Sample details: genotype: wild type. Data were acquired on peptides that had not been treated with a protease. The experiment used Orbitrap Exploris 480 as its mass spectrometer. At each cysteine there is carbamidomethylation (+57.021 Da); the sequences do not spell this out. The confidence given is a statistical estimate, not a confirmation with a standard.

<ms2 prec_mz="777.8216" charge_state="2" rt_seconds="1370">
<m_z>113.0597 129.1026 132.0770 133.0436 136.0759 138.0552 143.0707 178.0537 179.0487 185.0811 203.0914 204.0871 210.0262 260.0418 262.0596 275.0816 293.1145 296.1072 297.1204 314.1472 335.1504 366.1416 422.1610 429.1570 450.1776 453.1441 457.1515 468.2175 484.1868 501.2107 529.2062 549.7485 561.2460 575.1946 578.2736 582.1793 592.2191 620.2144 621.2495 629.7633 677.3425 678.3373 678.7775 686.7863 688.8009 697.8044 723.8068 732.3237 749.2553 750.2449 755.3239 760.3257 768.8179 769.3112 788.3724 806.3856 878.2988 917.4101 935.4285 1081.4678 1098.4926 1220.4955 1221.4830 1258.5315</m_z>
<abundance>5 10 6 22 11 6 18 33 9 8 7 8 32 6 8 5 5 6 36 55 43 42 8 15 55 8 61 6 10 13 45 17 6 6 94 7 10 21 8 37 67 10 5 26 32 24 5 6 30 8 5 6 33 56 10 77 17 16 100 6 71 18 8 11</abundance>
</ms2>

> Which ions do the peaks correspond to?
133.0436 -> C(cam) immonium, 136.0759 -> Y immonium, 179.0487 -> y1, 275.0816 -> internal NC, 293.1145 -> internal YE, 297.1204 -> b3, 335.1504 -> y2, 429.1570 -> a4, 450.1776 -> y3, 453.1441 -> internal CYE, 457.1515 -> b4, 468.2175 -> y7++, 549.7485 -> y8++, 561.2460 -> y4-NH3, 578.2736 -> y4, 592.2191 -> a5, 620.2144 -> b5, 621.2495 -> y9-NH3++, 629.7633 -> y9++, 677.3425 -> y5, 686.7863 -> y10++, 688.8009 -> b11++, 749.2553 -> b6, 768.8179 -> prec-H2O++, 769.3112 -> prec-NH3++, 788.3724 -> y6-H2O, 806.3856 -> y6, 878.2988 -> b7, 917.4101 -> y7-H2O, 935.4285 -> y7, 1081.4678 -> y8-NH3, 1098.4926 -> y8, 1220.4955 -> b10, 1258.5315 -> y9

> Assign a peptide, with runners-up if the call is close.
[Gln->pyro-Glu]-QANCYEEVKDRC
Posterior probability: 0.99

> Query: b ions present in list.
b3, b4, b5, b6, b7, b10 and b11.